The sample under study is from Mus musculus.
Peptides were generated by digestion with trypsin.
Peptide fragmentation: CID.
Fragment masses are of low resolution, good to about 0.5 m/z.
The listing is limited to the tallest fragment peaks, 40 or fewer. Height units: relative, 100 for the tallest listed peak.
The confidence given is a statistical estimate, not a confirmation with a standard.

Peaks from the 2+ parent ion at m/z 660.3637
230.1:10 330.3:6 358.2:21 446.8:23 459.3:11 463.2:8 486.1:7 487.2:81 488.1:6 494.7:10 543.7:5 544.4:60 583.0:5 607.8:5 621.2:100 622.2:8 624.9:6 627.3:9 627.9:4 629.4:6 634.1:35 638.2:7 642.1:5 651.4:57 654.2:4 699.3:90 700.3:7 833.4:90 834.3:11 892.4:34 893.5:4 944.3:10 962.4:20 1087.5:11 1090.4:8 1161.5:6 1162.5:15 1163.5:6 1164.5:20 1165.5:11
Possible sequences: {"(tmt)-QEPN(deam)GTSK(tmt)": "very high, 98%"}
Modifications: a TMT 6/10/11-plex tag on the N-terminus, deamidation on N4 and a TMT 6/10/11-plex tag on K8
Elemental formula: C50[13C]8H96N12[15N]2O20
Explained intensity: 62%
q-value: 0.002
Source protein: Transmembrane protein 87A (Tmem87a, Q8BXN9)
Protein's organism: Mus musculus
Measured neutral mass: 1318.713 Da
Peak annotations: y_2 +SK(tmt) = 463.2; y_4 +GT = 621.2; y_6 +PN(deam) = 833.4; y_7 +E = 962.4; b_2 +(tmt)-QE = 487.2; b_4 +PN(deam) = 699.3; b_7 +GTS = 944.3; a_2 = 459.3; b_1 or y_1-H2O = 358.2; precursor-H2O^2+ = 651.4; b_2 M+1 = 488.1; y_4 M+1 = 622.2; b_4 M+1 = 700.3; y_6 M+1 = 834.3